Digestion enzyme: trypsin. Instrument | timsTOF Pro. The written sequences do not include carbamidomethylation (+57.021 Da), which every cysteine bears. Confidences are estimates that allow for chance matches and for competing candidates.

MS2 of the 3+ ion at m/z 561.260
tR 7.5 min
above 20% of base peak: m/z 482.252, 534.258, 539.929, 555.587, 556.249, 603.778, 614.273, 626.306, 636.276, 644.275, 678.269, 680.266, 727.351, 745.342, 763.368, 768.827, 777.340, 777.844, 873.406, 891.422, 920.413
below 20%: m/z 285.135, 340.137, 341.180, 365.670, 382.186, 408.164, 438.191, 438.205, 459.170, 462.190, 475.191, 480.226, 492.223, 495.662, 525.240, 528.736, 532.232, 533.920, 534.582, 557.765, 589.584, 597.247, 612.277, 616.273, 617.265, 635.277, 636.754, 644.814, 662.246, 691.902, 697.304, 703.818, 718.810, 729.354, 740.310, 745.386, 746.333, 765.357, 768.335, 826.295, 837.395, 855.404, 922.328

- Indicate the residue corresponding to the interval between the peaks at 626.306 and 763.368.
  With a residue mass of 137.059, histidine (H) matches the gap of 137.062.

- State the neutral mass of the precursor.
  1680.758 Da, which is the difference m/z − 1.00728 multiplied by 3.

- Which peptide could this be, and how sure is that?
  KGETM[+15.9949]DLQHGSSFTK
How sure: near certain, 99%

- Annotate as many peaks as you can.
  y6: 626.306
y14-CH4SO++: 745.342
y7: 763.368
b6: 678.269
prec-CH4SO+++: 539.929
b6-CH4SO: 614.273
b7-CH4SO: 727.351
y14++ isotope: 777.844
b12++: 644.275
y4: 482.252
y8: 891.422
prec-NH3+++: 555.587
y14-NH3++: 768.827
y14++: 777.340
y8-H2O: 873.406
b14++: 768.335
b9++: 528.736
b12-H2O++: 635.277
y7++: 382.186
y13-NH3++: 740.310
y7-NH3: 746.333

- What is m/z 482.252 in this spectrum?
  Identity of m/z 482.252: y4 - the last 4 residues (SFTK), charge 1+.

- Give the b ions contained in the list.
  b6, b9, b12 and b14.

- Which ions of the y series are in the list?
  y4, y6, y7, y8 and y14.